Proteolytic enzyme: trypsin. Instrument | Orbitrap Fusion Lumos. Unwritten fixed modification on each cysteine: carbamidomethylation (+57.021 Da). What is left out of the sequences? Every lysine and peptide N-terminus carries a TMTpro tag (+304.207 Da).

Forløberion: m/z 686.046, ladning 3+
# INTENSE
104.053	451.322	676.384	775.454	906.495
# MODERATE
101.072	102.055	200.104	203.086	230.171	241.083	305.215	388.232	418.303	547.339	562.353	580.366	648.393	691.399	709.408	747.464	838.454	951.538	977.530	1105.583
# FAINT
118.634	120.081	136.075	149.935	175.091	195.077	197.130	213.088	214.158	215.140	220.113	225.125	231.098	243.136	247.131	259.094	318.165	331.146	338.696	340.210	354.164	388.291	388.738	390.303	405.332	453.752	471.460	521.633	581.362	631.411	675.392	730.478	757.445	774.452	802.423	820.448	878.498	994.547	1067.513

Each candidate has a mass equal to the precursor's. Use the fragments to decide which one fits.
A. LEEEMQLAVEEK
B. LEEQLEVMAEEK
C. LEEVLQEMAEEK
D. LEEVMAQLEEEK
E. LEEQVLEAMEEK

Answer: D

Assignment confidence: very strong
Assigned peaks:
b4 775.454
b3 676.384
y1 451.322
b5 906.495
immonium M 104.053
y2 580.366
y3 709.408
y4 838.454
b6 977.530
b2 547.339
a4 747.464
int AQ 200.104
b7 1105.583
b1 418.303
immonium Q 101.072
intact tag 305.215
int EE-H2O 241.083
immonium E 102.055
a3 648.393
int MA 203.086
y5 951.538
y3-H2O 691.399
y2-H2O 562.353
int LE-CO 215.140
int MAQ 331.146
int LE 243.136
y4-H2O 820.448
int EE 259.094
int MA-CO 175.091
b4-H2O 757.445
a1 390.303
int LE-H2O 225.125
a5 878.498
int EE-CO 231.098